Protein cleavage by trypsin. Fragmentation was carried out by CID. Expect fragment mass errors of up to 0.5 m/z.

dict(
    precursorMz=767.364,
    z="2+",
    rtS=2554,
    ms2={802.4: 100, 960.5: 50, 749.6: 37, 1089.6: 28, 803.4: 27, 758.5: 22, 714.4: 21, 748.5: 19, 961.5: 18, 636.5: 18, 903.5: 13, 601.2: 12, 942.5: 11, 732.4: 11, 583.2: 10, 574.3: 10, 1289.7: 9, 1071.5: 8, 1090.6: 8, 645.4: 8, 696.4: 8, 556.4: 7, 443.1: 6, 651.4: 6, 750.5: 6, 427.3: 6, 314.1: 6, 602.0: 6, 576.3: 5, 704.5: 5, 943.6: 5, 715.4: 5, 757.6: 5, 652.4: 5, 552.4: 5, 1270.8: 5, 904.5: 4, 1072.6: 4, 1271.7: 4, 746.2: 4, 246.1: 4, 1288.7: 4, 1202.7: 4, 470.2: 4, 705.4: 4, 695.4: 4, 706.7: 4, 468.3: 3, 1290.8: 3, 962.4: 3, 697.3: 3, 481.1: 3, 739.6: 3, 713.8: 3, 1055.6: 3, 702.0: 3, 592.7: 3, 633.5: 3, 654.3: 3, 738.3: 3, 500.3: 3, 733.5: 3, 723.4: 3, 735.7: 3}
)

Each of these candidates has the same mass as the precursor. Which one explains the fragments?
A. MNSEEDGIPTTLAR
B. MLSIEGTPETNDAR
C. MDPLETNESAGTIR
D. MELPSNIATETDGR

B.

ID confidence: very strong, 99%
Assigned peaks:
m/z 802.4: y(7)
m/z 960.5: y(9)
m/z 1089.6: y(10)
m/z 803.4: y(7)+i
m/z 758.5: precursor-18^2
m/z 714.4: b(7)-18
m/z 961.5: y(9)+i
m/z 636.5: y(12)-18^2
m/z 903.5: y(8)
m/z 942.5: y(9)-18
m/z 732.4: b(7)
m/z 574.3: b(5)
m/z 1289.7: y(12)
m/z 1071.5: y(10)-18
m/z 1090.6: y(10)+i
m/z 645.4: y(12)^2
m/z 556.4: b(5)-18
m/z 427.3: b(4)-18
m/z 314.1: b(3)-18
m/z 576.3: y(5)
m/z 715.4: b(7)-18+i
m/z 1270.8: b(12)-18
m/z 904.5: y(8)+i
m/z 246.1: y(2)
m/z 1288.7: b(12)
m/z 1202.7: y(11)
m/z 705.4: y(6)
m/z 1290.8: y(12)+i
m/z 702.0: y(13)^2
m/z 733.5: b(7)+i